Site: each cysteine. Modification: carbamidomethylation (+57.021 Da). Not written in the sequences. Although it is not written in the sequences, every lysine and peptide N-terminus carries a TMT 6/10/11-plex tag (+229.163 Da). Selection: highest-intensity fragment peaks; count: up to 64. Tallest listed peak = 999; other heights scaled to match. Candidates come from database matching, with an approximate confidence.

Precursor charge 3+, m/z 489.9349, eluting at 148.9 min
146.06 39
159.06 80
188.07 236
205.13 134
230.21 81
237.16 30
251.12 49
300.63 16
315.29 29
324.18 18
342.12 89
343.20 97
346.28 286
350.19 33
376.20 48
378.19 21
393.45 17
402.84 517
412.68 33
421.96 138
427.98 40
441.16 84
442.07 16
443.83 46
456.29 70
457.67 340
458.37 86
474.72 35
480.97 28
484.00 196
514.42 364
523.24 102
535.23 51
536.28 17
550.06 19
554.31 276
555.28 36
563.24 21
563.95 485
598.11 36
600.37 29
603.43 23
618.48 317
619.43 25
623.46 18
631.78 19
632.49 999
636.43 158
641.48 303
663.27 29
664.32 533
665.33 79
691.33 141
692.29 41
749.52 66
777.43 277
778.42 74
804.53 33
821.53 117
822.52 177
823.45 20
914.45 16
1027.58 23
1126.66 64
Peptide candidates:
#1 YAAELHLVHW [99%]
PTMs: only the fixed ones
Theoretical neutral mass: 1466.7873 Da
Mass error: -3.0 ppm
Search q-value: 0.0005
Precursor neutral mass: 1466.783 Da
Assigned peaks:
ion	m/z
imm(W)	159.06
y1-NH3	188.07
y1	205.13
y2	342.12
y5(2+)	346.28
y6(2+)	402.84
b9(3+)	421.96
y3	441.16
y3 M+1	442.07
b6(2+)	457.67
precursor-H2O(3+)	484.00
b7(2+)	514.42
b3	535.23
y4	554.31
y4 M+1	555.28
b8(2+)	563.95
b9(2+)	632.49
a4	636.43
b4	664.32
b4 M+1	665.33
y5	691.33
y5 M+1	692.29
b5	777.43
b5 M+1	778.42
y6	804.53
b6	914.45
b7	1027.58
b8	1126.66

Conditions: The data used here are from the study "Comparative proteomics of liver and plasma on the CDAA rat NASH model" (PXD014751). Organism(s): Rattus norvegicus. The digestion used trypsin. The spectra come from Orbitrap Fusion Lumos, and fragmentation was by CID. MS2 resolution: low (0.5 m/z tolerance).